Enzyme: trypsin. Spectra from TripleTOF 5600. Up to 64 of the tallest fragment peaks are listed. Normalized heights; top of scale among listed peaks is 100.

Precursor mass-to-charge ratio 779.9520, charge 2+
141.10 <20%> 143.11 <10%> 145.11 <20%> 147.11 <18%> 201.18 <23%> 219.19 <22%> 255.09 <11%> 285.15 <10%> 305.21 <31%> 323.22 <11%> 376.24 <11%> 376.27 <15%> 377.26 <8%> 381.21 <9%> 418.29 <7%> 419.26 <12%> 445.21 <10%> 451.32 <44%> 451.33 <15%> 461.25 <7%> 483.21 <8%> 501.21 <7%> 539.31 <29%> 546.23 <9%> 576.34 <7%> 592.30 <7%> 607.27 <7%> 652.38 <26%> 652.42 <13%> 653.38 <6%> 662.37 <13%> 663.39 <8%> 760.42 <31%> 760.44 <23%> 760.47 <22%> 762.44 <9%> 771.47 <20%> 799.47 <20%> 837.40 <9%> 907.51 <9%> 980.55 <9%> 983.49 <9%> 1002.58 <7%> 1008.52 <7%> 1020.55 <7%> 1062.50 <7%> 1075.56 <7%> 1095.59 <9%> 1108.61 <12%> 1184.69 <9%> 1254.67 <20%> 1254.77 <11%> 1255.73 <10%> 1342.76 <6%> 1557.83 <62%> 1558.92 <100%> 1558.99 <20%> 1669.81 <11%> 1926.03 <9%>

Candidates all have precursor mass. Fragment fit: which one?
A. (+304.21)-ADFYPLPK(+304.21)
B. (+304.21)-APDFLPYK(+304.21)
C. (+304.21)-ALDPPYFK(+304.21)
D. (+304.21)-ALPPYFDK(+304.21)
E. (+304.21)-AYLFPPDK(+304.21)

Answer: E

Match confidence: probable
Marked peaks:
451.32: y1
305.21: intact tag
539.31: b2
652.38: b3
760.44: y4
771.47: a4
799.47: b4
1108.61: b7
376.24: b1
907.51: y5
663.39: y3
1002.58: y6-H2O